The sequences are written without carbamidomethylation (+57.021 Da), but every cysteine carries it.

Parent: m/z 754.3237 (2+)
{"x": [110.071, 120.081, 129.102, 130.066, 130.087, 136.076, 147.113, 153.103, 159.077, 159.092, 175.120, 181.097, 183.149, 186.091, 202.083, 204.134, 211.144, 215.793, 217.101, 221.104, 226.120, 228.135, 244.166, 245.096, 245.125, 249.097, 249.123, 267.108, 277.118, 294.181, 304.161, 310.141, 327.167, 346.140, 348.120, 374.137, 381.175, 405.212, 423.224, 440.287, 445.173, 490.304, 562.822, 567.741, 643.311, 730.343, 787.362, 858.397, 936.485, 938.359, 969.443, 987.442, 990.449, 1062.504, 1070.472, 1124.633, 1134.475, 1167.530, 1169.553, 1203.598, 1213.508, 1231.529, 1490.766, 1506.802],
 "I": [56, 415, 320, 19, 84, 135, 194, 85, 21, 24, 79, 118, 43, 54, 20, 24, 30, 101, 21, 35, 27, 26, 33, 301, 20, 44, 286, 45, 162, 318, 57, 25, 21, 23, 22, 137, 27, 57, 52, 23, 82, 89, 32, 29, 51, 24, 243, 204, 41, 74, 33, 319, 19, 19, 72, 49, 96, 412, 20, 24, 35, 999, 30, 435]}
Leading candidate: FEPM(ox)EAGSGYEFK
Conf.: very high, 99%
Modified residues: oxidation on M4 | Formula: C68H94N14O23S | Matched intensity: 73% | Bonds covered: 10 of 12 | Measured neutral mass: 1506.633 Da | Order taken from the database: F1-E2, G9-Y10
Labelled peaks: 1231.529: y11, 120.081: F immonium, 1167.530: y11-64, 129.102: y1-18, 987.442: y9, 294.181: y2, 245.096: internal PM(ox), 249.123: a2, 787.362: y7, 858.397: y8, 147.113: y1, 277.118: b2, 374.137: internal EPM(ox), 136.076: Y immonium, 1134.475: y10, 130.087: y1-17, 445.173: internal PM(ox)EA, 1070.472: y10-64, 405.212: y3-18, 423.224: y3, 643.311: y5, 1213.508: y11-18, 567.741: y10^2+, 730.343: y6, 348.120: internal M(ox)EA, 217.101: internal PM(ox)-28, 202.083: internal GSG

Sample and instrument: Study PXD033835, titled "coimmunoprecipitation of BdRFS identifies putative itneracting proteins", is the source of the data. Derived from Brachypodium distachyon. The sample: material: leaf; health: healthy; extract: co-immunoprecipitation eluate, in-gel trypsin digest. Digestion was done with trypsin. The instrument was Q Exactive HF. The peak lists were processed by MaxQuant, which moves fragments of known charge to their 1+ m/z.